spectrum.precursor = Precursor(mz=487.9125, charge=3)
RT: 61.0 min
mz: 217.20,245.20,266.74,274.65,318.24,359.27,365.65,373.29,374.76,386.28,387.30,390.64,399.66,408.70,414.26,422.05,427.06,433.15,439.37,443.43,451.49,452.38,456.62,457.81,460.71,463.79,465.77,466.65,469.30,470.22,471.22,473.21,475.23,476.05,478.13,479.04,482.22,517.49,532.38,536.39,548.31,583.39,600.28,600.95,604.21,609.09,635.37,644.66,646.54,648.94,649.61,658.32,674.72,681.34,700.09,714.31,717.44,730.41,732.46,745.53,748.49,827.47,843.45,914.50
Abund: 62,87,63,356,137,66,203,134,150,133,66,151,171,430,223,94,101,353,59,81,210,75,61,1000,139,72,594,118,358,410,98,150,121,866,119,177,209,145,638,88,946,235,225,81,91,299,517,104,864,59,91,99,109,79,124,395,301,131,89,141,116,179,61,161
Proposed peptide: FPGAPIMLSPEM[Oxidation]R - confident
Elemental formula: C65H104N16O18S2 | Precursor mass error: +0.1 ppm | Intensity explained: 41% | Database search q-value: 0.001 | Order not shown by the fragments: G3-A4, P10-M12
Peak annotations: 217.20 (a2), 245.20 (b2), 274.65 (y4(2+)), 318.24 (y5(2+)), 373.29 (b4), 374.76 (y6(2+)), 414.26 (b8(2+)), 457.81 (b9(2+)), 470.22 (b5), 471.22 (b5 13C), 482.22 (precursor-H2O(3+)), 548.31 (y4), 583.39 (b6), 635.37 (y5), 644.66 (b12(2+)), 648.94 (y12-H2O(2+)), 658.32 (y12(2+)), 714.31 (b7), 730.41 (y6-H2O), 748.49 (y6), 827.47 (b8), 914.50 (b9)

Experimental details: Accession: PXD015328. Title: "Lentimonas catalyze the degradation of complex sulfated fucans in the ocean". Sample details: organism: Lentimonas sp; material: cells; extract: soluble proteins, in-gel tryptic digest. The protease here was trypsin. Acquired on LTQ Orbitrap with CID. The fragment scans are low resolution (about ±0.5 m/z).